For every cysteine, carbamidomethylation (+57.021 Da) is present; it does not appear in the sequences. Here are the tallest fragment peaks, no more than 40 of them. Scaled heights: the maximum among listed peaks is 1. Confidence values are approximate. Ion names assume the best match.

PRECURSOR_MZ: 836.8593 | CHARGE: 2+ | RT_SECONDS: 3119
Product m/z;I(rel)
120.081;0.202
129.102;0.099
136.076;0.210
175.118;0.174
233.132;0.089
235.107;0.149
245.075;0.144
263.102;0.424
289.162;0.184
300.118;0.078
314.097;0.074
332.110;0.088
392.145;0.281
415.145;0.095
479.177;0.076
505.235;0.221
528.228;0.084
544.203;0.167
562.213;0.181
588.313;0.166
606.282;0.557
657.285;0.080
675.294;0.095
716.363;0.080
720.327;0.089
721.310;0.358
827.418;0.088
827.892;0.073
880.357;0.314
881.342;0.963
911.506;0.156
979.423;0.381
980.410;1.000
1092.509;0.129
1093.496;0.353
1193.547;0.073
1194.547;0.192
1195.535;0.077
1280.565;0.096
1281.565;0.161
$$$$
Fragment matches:
- 175.118: y1 +R
- 289.162: y3 +GG
- 505.235: y5 +SE
- 606.282: y6 +T
- 721.310: y7 +N(+0.98)
- 881.342: y8 +C
- 980.410: y9 +V
- 1093.496: y10 +I
- 1194.547: y11 +T
- 1281.565: y12 +S
- 263.102: b2 +FD
- 392.145: b3 +E
- 479.177: b4 +S
- 562.213: b5-H2O
- 675.294: b6-H2O
- 235.107: a2
- 245.075: internal DE
- 314.097: internal DES-H2O
- 332.110: internal DES
- 120.081: F immonium
Suggested sequence: FDESTIVCN(+0.98)TSEGGR
Certainty: 99%
Alternatives: none close
PTMs: deamidation on N9 | Formula: C67H105N19O29S | Mass error: -0.3 ppm | Explained intensity: 69% | Cleavages seen: 11 of 14 | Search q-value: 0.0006 | Protein's organism: Mus musculus | Observed mass: 1671.704 Da

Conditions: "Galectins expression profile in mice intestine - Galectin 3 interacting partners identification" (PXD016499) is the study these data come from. This one is from Mus musculus. Sample conditions: strain: C57BL/6; material: jejunum enterocytes. Enzymatic digestion was performed using trypsin. MS2 fragmentation method: HCD.